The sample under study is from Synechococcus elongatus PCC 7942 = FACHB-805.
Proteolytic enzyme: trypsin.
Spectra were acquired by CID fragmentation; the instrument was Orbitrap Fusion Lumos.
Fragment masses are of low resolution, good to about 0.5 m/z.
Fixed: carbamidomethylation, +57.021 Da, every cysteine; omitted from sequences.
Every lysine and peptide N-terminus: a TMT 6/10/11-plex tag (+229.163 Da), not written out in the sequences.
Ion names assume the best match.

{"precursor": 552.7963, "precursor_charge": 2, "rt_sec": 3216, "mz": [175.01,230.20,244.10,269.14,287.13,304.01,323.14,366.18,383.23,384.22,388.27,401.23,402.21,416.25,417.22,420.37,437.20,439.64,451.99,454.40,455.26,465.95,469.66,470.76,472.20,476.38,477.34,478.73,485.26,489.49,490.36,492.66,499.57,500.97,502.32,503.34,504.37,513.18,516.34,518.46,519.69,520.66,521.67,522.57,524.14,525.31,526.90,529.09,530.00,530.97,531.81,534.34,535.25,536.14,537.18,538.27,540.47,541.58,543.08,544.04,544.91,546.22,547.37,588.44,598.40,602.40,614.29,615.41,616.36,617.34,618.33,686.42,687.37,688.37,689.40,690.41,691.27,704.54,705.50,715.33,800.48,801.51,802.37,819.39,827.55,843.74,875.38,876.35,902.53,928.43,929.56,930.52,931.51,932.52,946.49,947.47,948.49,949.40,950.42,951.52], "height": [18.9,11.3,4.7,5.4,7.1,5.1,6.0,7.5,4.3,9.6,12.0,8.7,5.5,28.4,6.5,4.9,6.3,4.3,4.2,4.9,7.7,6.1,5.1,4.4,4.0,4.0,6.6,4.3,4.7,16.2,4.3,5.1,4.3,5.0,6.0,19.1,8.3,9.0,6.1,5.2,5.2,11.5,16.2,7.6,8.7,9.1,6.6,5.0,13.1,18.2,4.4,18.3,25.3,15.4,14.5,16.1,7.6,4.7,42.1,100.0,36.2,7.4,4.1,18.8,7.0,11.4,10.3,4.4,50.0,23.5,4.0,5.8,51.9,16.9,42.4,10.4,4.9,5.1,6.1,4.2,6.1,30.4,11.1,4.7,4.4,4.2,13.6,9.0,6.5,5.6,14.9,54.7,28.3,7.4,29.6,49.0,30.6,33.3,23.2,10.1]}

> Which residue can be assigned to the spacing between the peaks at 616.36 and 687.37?
Difference 71.01, in line with alanine (A) (residue mass 71.04).

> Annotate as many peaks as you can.
175.01: y1; 388.27: a2; 401.23: y3-NH3; 416.25: b2; 417.22: b2 M+1; 472.20: y4-NH3; 485.26: b3-H2O; 503.34: b3; 504.37: b3 M+1; 544.04: precursor-H2O(2+); 588.44: a4; 598.40: b4-H2O; 602.40: y5; 616.36: b4; 617.34: b4 M+1; 687.37: b5; 688.37: b5 M+1; 689.40: y6; 690.41: y6 M+1; 800.48: y7-H2O; 801.51: b6; 802.37: b6 M+1; 902.53: a7; 930.52: b7; 931.51: b7 M+1

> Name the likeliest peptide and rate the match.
{"GESIANER": 0.99}

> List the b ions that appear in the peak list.
b2, b3, b4, b5, b6 and b7.

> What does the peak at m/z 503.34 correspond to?
For m/z 503.34, the assignment is b3: the first 3 residues (GES), charge 1+.

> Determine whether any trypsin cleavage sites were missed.
No.

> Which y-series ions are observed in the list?
y1, y5 and y6.